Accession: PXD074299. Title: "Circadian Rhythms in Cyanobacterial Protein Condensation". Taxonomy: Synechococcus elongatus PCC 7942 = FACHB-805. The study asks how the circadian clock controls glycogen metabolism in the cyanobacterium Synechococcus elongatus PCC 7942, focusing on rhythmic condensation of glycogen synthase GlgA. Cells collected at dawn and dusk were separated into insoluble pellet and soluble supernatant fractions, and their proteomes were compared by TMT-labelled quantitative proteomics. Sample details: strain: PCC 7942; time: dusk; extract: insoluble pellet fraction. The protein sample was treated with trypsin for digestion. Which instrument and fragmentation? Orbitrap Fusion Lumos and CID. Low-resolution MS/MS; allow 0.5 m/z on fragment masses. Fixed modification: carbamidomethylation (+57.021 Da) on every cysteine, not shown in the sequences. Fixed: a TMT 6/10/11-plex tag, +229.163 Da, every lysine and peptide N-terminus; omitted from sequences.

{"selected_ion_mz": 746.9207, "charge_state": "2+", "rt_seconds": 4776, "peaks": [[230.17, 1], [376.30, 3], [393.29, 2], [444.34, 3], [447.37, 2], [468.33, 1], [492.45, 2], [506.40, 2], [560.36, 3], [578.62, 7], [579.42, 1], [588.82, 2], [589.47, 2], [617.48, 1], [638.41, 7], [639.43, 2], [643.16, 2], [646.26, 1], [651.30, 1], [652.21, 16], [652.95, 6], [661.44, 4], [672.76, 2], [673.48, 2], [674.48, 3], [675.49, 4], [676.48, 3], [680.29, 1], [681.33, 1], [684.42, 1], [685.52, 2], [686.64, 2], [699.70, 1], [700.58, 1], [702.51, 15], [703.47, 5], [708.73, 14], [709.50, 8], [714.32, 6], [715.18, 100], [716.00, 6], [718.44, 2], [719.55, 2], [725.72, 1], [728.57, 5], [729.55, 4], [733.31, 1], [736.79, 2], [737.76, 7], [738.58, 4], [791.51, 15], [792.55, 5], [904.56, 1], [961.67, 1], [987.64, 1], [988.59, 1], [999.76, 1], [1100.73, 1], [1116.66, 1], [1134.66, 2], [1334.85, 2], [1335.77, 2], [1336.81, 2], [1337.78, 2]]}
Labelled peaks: y6 (702.51) | b5 (791.51) | y6 isotope (703.47) | b5 isotope (792.55)
Best hit: YLGIDLGPM(ox)IR (good)
Cleavages seen: 1 of 10 | Observed mass: 1491.827 Da